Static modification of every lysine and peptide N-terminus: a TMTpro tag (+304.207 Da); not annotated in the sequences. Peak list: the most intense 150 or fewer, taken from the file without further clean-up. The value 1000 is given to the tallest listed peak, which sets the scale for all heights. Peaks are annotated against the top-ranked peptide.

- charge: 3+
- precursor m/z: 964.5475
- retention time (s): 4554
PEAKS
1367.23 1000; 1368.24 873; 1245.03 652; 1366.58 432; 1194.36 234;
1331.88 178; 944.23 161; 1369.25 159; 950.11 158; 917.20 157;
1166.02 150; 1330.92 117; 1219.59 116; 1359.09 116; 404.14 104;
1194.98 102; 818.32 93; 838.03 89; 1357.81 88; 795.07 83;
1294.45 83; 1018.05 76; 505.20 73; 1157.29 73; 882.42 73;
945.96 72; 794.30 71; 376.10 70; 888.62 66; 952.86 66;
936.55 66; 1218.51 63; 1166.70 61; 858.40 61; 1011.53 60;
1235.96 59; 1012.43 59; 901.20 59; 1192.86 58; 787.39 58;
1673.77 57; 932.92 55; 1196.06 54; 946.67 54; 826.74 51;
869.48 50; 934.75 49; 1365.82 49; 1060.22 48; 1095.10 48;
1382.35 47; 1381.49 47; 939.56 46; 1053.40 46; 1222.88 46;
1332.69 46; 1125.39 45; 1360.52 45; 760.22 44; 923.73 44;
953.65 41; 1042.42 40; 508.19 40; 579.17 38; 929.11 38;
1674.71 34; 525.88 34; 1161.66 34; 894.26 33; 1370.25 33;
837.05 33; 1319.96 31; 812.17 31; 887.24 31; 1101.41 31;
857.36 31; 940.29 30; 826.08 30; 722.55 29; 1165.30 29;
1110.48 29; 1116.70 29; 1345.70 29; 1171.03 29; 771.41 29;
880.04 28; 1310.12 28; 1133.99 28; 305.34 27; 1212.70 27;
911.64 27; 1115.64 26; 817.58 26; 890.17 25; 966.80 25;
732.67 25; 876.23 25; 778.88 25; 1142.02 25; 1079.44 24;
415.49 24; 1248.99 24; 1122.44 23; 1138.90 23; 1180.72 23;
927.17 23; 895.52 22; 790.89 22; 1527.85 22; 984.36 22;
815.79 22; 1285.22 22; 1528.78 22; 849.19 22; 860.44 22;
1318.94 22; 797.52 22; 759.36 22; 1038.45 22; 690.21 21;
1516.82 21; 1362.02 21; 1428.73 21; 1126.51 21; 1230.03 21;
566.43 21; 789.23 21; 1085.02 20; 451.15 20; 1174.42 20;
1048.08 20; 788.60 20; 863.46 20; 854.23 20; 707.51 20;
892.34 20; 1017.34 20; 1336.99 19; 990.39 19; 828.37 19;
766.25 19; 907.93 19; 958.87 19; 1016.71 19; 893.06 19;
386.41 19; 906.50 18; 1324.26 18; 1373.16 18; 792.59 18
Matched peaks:
  1166.02 y20²⁺
  1194.36 y21²⁺
  1245.03 y22²⁺
  404.14 b1
  505.20 b2
  787.39 b5
  858.40 b6
  1428.73 b12
  1527.85 b13
  1528.78 b13 M+1
Possible identities:
* VTGPQATTGTPLVTMR(+14.02)PASQAGK	leaning, 75%

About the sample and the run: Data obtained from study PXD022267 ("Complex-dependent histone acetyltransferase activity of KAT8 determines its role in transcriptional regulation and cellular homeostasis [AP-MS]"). The sample was prepared from Homo sapiens. Recorded for this sample: strain: THP-1; material: cells, anti-FLAG immunoprecipitate; treatment: anti-FLAG pull-down; mixed bait: parental, FLAG-KANSL2, FLAG-KANSL3, FLAG-KAT8. Digestion protease: trypsin. Instrument: Orbitrap Fusion Lumos, CID. The fragment scans are low resolution (about ±0.5 m/z).